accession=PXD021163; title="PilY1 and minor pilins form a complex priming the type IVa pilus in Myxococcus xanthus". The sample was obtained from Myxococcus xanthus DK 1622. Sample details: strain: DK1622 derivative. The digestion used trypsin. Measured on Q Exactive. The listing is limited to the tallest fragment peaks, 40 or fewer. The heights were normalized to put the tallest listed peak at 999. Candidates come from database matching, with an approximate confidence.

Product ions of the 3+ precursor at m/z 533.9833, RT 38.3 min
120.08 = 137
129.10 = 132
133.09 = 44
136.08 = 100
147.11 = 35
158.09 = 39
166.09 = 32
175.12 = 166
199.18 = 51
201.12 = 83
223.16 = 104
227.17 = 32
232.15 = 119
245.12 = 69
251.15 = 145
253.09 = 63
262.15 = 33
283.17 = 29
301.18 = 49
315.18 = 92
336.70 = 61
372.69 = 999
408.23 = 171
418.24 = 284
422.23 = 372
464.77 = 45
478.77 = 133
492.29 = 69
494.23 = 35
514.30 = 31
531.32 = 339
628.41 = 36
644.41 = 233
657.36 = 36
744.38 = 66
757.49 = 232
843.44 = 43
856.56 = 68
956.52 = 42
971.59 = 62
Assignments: {"175.12": "y1", "262.15": "y2", "418.24": "y4", "531.32": "y5", "644.41": "y6", "757.49": "y7", "856.56": "y8", "971.59": "y9", "251.15": "b2", "492.29": "b4", "315.18": "b5^2", "744.38": "b6", "372.69": "b6^2", "843.44": "b7", "422.23": "b7^2", "956.52": "b8", "478.77": "b8^2", "158.09": "y1-NH3", "245.12": "y2-NH3", "514.30": "y5-NH3", "223.16": "a2", "199.18": "LL-CO internal", "227.17": "LL internal", "253.09": "HD internal", "494.23": "LQHD internal"}
Candidate: HLLQHDVLILGVSR
Certainty: very high
Alternatives: none found
Chemical formula: C72H122N22O19 | Share of listed intensity explained: 77% | Bond coverage: 10 of 13 | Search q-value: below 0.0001 | Taxon: Myxococcus xanthus | Observed mass: 1598.928 Da